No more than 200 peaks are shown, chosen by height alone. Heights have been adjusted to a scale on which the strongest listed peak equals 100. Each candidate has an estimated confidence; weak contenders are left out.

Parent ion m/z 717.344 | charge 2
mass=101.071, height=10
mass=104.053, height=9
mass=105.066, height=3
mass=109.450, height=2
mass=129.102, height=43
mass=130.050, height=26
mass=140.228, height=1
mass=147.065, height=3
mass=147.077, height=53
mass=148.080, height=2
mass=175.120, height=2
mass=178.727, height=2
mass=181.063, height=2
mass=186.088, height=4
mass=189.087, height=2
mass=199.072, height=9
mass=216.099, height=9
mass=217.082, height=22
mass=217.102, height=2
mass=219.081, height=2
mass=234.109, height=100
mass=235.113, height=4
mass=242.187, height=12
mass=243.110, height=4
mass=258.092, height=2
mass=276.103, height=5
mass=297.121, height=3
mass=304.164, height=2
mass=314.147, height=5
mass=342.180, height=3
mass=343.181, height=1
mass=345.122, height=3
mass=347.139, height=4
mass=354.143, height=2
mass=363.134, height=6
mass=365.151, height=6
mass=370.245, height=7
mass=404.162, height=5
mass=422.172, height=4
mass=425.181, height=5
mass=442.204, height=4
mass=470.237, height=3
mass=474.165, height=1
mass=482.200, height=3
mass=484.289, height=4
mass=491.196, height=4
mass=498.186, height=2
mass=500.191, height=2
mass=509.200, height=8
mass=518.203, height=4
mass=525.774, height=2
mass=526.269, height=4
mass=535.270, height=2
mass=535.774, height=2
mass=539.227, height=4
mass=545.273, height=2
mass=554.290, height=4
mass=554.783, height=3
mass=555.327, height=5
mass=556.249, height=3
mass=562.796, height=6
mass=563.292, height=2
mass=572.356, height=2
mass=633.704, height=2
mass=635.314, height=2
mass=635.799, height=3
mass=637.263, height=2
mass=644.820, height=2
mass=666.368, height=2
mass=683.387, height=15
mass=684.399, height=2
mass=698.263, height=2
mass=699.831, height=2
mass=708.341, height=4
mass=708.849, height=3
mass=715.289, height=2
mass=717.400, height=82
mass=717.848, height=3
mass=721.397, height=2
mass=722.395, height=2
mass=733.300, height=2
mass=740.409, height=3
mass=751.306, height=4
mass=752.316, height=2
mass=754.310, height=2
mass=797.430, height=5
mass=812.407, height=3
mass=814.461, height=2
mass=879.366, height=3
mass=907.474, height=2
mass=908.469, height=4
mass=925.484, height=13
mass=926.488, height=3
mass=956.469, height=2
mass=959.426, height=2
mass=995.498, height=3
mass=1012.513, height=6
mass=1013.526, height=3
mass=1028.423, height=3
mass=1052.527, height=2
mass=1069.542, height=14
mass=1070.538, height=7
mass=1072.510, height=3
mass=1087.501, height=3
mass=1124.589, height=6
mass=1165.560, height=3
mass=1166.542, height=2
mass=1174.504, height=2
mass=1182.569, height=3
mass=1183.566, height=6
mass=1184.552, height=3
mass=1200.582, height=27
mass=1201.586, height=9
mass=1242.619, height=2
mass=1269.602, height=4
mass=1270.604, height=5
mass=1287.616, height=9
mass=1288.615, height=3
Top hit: LKQGGAQGGQSGMSQ
Probability: 0.98
Close rivals: nothing close
Mods: none; Molecular formula: C56H96N20O22S; Bonds covered: 12 of 14; Species: Staphylococcus aureus; Neutral mass: 1432.673 Da; Residues the ladder does not order: L1-K2
Peak assignments: {"234.109": "y2", "147.077": "y1", "1200.582": "b13", "130.050": "y1-NH3", "217.082": "y2-NH3", "683.387": "b7", "1069.542": "b12", "925.484": "b10", "242.187": "b2", "101.071": "imm(Q)", "216.099": "y2-H2O", "1201.586": "b13 iso1", "1287.616": "b14", "104.053": "imm(M)", "509.200": "y5", "370.245": "b3", "1070.538": "b12 iso1", "365.151": "y3", "1012.513": "b11", "1183.566": "b13-NH3", "363.134": "internal SGMS", "1270.604": "b14-H2O iso1", "314.147": "internal QGGA", "404.162": "y4-H2O", "555.327": "b6", "797.430": "b9", "276.103": "internal SGM", "235.113": "y2 iso1", "347.139": "y3-H2O", "1269.602": "b14-H2O", "908.469": "b10-NH3", "491.196": "y5-H2O", "526.269": "b12-H2O++", "422.172": "y4", "708.341": "precursor-H2O++", "243.110": "internal QGG", "186.088": "internal QG", "751.306": "y8", "484.289": "b5", "926.488": "b10 iso1", "1182.569": "b13-H2O", "635.799": "b14-NH3++", "879.366": "y9", "708.849": "precursor-H2O++ iso1", "740.409": "b8", "995.498": "b11-NH3", "1288.615": "b14 iso1", "635.314": "b14-H2O++", "1052.527": "b12-NH3", "535.270": "b12++", "258.092": "internal SGM-H2O", "217.102": "y2-H2O iso1", "1174.504": "y13-H2O", "535.774": "b12++ iso1", "752.316": "y8 iso1", "148.080": "y1 iso1", "219.081": "internal MS", "733.300": "y8-H2O", "907.474": "b10-H2O", "637.263": "y6"}

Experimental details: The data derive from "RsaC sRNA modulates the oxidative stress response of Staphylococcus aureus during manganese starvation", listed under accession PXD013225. In terms of species, the sample is from Staphylococcus aureus. Experimental condition: material: cytoplasmic proteins; method: label-free nanoLC-MS/MS. Enzyme: trypsin.